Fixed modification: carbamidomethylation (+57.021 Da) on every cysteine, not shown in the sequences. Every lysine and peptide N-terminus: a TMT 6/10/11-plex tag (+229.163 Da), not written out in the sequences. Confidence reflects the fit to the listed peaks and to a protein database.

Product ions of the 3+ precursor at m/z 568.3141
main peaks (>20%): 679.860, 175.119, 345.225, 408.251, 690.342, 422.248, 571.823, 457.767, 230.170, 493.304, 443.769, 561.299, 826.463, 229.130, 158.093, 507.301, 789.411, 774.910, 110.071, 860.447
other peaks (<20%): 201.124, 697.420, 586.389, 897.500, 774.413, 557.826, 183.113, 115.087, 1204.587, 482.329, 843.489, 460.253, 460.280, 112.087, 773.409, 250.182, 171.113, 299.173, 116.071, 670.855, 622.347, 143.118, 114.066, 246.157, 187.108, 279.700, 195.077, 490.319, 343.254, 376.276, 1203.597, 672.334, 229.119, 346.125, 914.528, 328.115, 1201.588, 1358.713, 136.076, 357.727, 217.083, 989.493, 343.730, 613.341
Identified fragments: 112.087 is Imm-R-NH3; 143.118 is AV-CO internal; 158.093 is y1-NH3+; 171.113 is AV internal; 175.119 is y1+; 201.124 is VE-CO internal; 217.083 is TD internal; 229.119 is VE internal; 229.130 is y2-NH3+; 230.170 is intact tag; 246.157 is y2+; 250.182 is b2++; 328.115 is ETD-H2O internal; 343.254 is b1+; 345.225 is y3+; 346.125 is ETD internal; 357.727 is b4++; 422.248 is b5++; 457.767 is b6++; 460.253 is y4+; 482.329 is b2-NH3+; 507.301 is b7++; 561.299 is y5+; 571.823 is b8++; 586.389 is b3+; 613.341 is b9-H2O++; 622.347 is b9++; 670.855 is b10-H2O++; 672.334 is y6-H2O+; 679.860 is b10++; 690.342 is y6+; 697.420 is b4-NH3+; 789.411 is y7+; 826.463 is b5-NH3+; 843.489 is b5+; 860.447 is y8+; 897.500 is b6-NH3+; 914.528 is b6+; 989.493 is y9+; 1204.587 is y11+; 1358.713 is b10+
Hits:
#1 LRSQEAVETDVAR (prob. 0.99)
Modifications: only the fixed ones | Elemental formula: C68[13C]4H124N21[15N]O25 | Calculated monoisotopic mass: 1701.9213 Da | Mass error: -0.5 ppm | Share of listed intensity explained: 72% | Bonds covered: 12 of 12 | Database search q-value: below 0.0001 | Organism: Drosophila melanogaster | Measured neutral mass: 1701.920 Da

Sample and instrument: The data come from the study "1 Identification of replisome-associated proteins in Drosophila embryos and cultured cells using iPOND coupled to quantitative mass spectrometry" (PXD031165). In terms of species, the sample is from Drosophila melanogaster. Recorded for this sample: extract: iPOND streptavidin pull-down of EdU-labelled nascent chromatin; multiplexed conditions: EdU pulse and thymidine chase replicates. Digestion of the proteins employed trypsin. The technique used to fragment the peptides was HCD.